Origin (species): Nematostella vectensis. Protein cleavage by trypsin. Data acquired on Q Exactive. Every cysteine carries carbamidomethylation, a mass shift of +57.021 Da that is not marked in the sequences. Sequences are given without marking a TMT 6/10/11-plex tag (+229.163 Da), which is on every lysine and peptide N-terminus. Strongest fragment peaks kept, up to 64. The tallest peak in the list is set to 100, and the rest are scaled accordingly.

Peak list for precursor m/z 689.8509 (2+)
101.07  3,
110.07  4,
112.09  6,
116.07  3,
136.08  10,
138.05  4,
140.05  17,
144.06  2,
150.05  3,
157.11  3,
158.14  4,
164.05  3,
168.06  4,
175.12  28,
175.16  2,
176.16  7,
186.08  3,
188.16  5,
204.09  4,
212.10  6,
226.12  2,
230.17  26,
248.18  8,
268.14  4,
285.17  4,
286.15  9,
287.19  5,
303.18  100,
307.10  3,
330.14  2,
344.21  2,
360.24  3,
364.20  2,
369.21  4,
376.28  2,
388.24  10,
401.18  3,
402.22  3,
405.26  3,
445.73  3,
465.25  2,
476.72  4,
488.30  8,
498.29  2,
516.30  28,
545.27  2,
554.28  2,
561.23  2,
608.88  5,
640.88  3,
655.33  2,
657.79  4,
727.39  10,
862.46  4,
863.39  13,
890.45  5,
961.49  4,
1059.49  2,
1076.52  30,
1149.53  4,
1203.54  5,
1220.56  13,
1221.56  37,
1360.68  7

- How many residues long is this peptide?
  A total of 10 residues.

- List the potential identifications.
  GTQPNYADQR 0.99

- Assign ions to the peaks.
  y(1) at 175.12 | y(2) at 303.18 | y(7) at 863.39 | b(1) at 287.19 | b(2) at 388.24 | b(3) at 516.30 | b(5) at 727.39 | b(6) at 890.45 | b(7) at 961.49 | b(8) at 1076.52 | y(1)-H2O at 157.11 | y(2)-H2O at 285.17 | y(2)-NH3 at 286.15 | y(3)-NH3 at 401.18 | b(3)-H2O at 498.29 | b(8)-NH3 at 1059.49 | a(2) at 360.24 | a(3) at 488.30 | a(6) at 862.46 | internal-PN at 212.10 | internal-QP at 226.12 | internal-PNYAD at 561.23 | Imm-Q at 101.07 | Imm-R-NH3 at 112.09 | Imm-Y at 136.08 | intact tag at 230.17

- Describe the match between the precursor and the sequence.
  Compared with the calculated m/z (689.8493), the error amounts to +2.4 ppm.